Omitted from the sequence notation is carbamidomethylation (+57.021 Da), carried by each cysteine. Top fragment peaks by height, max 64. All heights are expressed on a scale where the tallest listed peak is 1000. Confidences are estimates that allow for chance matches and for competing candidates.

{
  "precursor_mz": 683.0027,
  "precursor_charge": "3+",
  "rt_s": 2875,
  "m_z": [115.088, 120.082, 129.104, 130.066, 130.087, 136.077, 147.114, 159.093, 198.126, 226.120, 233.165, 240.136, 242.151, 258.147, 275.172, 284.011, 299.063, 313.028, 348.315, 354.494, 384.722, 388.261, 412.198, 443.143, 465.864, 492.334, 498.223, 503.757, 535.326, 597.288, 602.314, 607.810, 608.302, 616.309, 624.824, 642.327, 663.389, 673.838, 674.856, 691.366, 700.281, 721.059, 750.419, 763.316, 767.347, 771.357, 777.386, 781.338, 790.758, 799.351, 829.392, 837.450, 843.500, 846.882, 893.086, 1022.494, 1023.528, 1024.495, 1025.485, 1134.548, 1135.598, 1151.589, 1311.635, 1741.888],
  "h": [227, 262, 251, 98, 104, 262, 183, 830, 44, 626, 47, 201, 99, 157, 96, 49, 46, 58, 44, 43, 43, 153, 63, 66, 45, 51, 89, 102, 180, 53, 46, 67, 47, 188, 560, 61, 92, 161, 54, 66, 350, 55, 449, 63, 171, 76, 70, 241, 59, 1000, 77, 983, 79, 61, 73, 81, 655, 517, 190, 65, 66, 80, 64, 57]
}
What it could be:
#1 (pyro)-QKEESDVPQWSSQFLQK (confident)
Elemental formula: C91H135N23O31
Mass error: +8.2 ppm
Backbone bonds with an ion: 13 of 16
Source protein: Abasic site processing protein HMCES (HMCES, Q96FZ2)
Position in protein: 305-321
Protein's organism: Homo sapiens
Stretches of unproven order: Q1-K2, S5-D6
Annotated peaks:
- 147.114: y1
- 275.172: y2
- 388.261: y3
- 535.326: y4
- 663.389: y5
- 750.419: y6
- 837.450: y7
- 1023.528: y8
- 1151.589: y9
- 624.824: y10++
- 240.136: b2
- 498.223: b4
- 700.281: b6
- 799.351: b7
- 129.104: y1-H2O
- 130.087: y1-NH3
- 258.147: y2-NH3
- 503.757: y8-NH3++
- 1134.548: y9-NH3
- 616.309: y10-NH3++
- 781.338: b7-H2O
- 771.357: a7
- 198.126: int. PQ-CO
- 226.120: int. PQ
- 242.151: int. LQ
- 412.198: int. PQW
- 120.082: imm(F)
- 159.093: imm(W)

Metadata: Species of origin: Homo sapiens. Fragmentation type: HCD.